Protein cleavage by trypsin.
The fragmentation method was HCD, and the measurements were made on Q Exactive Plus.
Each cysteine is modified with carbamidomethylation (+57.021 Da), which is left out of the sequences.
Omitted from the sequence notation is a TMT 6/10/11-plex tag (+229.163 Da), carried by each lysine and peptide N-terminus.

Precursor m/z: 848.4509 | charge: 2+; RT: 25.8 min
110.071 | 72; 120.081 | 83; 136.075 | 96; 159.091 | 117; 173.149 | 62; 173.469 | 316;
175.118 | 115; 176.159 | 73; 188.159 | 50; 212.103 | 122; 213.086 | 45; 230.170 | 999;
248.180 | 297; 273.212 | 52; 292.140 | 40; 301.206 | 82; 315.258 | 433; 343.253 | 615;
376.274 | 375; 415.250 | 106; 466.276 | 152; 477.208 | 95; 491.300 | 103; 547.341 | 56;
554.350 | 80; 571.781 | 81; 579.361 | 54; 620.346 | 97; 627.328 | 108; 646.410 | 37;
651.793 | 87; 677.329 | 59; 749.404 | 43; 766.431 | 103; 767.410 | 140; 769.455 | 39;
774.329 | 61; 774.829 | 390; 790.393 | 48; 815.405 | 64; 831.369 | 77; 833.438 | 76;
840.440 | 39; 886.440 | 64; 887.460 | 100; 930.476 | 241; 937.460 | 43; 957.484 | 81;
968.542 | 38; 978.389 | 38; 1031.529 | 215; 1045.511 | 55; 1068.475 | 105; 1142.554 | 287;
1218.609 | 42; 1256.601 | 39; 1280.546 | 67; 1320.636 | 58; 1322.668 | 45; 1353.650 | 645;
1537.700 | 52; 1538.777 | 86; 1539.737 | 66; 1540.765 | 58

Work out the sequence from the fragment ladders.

The precursor sits at m/z 848.4509 with charge 2+, so the neutral mass is 1694.887 Da.

y series, read from the C-terminus, starting from water plus a proton (19.018):
y1 376.274: +357.256 = K(+229.16)
y2 491.300: +115.026 = D
y3 620.346: +129.046 = E
y4 767.410: +147.064 = F
y5 930.476: +163.066 = Y
y6 1045.511: +115.035 = D
y7 1142.554: +97.043 = P
y8 1256.601: +114.047 = N
y9 1353.650: +97.049 = P
Step from the last y ion to MH+: 342.24 = L/I with the terminal +229.16

b fragments, read from the N-terminus, starting with one proton (1.007):
b1 343.253: +342.246 = L/I with the terminal +229.16
b3 554.350: +211.097 = a gap (could be N + P, in either order)
b5 766.431: +212.081 = a gap (could be D + P, in either order)
b? 1320.636: +554.205 = a gap, not read here
Gap between the last b ion and the whole peptide (MH+, less water): 357.25 = K(+229.16)

It matches IPNPDYFEDK, which is 1694.892 Da by calculation. Caveat: nothing in these steps tells L from I.

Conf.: very strong
Fragment ions: 120.081 immonium F, 136.075 immonium Y, 212.103 internal-PN, 213.086 internal-PD, 230.170 whole tag, 315.258 a1+, 343.253 b1+, 376.274 y1+, 491.300 y2+, 554.350 b3+, 571.781 y7++, 620.346 y3+, 677.329 y9++, 749.404 b5-NH3+, 766.431 b5+, 767.410 y4+, 930.476 y5+, 1045.511 y6+, 1142.554 y7+, 1256.601 y8+, 1320.636 b9+, 1353.650 y9+